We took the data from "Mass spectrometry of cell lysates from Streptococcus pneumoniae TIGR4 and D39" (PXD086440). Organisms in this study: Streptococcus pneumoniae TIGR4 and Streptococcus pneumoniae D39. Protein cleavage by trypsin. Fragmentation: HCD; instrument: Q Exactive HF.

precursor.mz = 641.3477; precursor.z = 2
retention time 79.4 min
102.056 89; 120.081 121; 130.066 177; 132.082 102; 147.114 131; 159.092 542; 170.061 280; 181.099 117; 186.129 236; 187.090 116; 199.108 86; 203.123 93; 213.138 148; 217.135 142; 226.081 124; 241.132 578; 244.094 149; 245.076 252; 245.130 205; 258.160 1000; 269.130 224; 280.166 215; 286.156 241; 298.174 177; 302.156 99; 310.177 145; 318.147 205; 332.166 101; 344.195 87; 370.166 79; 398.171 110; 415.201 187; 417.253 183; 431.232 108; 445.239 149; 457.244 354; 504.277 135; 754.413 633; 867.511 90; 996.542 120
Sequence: WVEIPTVFYK
Estimated confidence: 99%
Modifications: none | Calculated mass: 1280.6805 Da | Error: +0.3 ppm | Explained intensity: 51% | Cleavages seen: 6 of 9 | Source protein: Pyrrolidone-carboxylate peptidase (pcp, Q04L55) | Location: 37-46 | Neutral mass: 1280.681 Da
Ions assigned: 147.114 -> y_1+ +K, 310.177 -> y_2+ +Y, 457.244 -> y_3+ +F, 754.413 -> y_6+ +PTV, 867.511 -> y_7+ +I, 996.542 -> y_8+ +E, 286.156 -> b_2+ +WV, 415.201 -> b_3+ +E, 258.160 -> a_2+, 181.099 -> PT-H2O internal, 199.108 -> PT internal, 280.166 -> PTV-H2O internal, 298.174 -> PTV internal, 102.056 -> E immonium, 120.081 -> F immonium, 159.092 -> W immonium